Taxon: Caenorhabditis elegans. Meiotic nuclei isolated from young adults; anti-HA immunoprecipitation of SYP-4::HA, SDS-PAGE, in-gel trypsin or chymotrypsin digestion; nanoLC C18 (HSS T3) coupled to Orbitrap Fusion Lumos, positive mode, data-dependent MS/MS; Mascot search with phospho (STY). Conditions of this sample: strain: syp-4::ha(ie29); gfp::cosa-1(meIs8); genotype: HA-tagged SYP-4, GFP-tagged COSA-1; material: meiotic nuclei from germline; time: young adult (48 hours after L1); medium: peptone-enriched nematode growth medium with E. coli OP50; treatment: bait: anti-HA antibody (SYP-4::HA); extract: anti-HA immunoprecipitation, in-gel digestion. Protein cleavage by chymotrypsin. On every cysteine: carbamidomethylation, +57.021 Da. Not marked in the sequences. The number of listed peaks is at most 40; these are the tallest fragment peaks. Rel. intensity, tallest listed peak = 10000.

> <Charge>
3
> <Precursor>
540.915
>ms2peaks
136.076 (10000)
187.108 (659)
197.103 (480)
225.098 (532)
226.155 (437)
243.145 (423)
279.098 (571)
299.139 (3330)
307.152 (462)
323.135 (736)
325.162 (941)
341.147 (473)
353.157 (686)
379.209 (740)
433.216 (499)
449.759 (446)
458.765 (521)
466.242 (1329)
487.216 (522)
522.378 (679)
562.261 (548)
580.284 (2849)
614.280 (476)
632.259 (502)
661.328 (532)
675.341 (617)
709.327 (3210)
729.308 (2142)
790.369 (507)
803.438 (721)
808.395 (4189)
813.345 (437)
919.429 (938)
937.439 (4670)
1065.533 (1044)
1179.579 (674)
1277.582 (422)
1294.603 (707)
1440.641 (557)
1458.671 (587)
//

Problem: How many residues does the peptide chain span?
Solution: A total of 13 residues.

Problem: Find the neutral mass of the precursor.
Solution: With 1.00728 as the proton mass, (m/z − 1.00728) × 3 = 1619.723 Da.

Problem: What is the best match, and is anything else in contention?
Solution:
1) YYDNKEVENSGRF: secure, 99%

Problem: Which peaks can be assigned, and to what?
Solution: {"136.08": "immonium Y", "243.15": "internal-NK", "279.10": "internal-YD", "299.14": "a2", "379.21": "y3", "466.24": "y4", "487.22": "internal-DNKE", "580.28": "y5", "709.33": "y6", "808.40": "y7", "813.35": "b6", "919.43": "y8-H2O", "937.44": "y8", "1065.53": "y9", "1179.58": "y10", "1277.58": "y11-NH3", "1294.60": "y11", "1440.64": "y12-NH3"}

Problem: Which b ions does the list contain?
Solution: b6.

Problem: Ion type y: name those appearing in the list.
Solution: y3, y4, y5, y6, y7, y8, y9, y10 and y11.

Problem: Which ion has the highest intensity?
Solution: The peak at m/z 136.076 is the ion immonium Y, which here means the immonium ion of tyrosine.

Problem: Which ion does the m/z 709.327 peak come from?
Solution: Identity of m/z 709.327: y6 - the last 6 residues (ENSGRF), charge 1+.